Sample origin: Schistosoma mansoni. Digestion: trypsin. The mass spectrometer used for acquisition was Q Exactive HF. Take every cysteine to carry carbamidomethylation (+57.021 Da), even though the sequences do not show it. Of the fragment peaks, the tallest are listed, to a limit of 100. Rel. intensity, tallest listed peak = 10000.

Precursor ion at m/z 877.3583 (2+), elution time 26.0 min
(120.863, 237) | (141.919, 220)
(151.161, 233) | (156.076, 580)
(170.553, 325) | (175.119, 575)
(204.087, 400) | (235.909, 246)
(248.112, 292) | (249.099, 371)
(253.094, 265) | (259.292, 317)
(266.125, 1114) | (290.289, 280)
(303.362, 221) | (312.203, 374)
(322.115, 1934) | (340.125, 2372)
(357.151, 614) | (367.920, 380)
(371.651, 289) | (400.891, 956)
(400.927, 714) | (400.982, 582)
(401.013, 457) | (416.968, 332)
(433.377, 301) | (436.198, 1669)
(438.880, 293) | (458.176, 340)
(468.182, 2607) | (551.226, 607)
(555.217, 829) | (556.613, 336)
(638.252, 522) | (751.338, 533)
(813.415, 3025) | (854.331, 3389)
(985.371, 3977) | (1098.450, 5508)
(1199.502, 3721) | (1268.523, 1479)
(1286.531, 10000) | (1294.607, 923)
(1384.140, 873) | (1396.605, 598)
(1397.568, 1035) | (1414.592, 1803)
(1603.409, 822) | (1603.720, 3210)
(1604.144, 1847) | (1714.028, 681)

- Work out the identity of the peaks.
  175.12: y1 | 436.20: y3 | 551.23: y4 | 854.33: y7 | 985.37: y8 | 1098.45: y9 | 1199.50: y10 | 1286.53: y11 | 1414.59: y12 | 340.13: b3 | 468.18: b4 | 555.22: b5 | 1268.52: y11-H2O | 1397.57: y12-NH3 | 322.12: b3-H2O | 638.25: b6-H2O | 751.34: b7-H2O | 253.09: internal DH | 266.13: internal HQ

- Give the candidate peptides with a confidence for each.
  {"SDHQSTLMSSEDCTR": "confident"}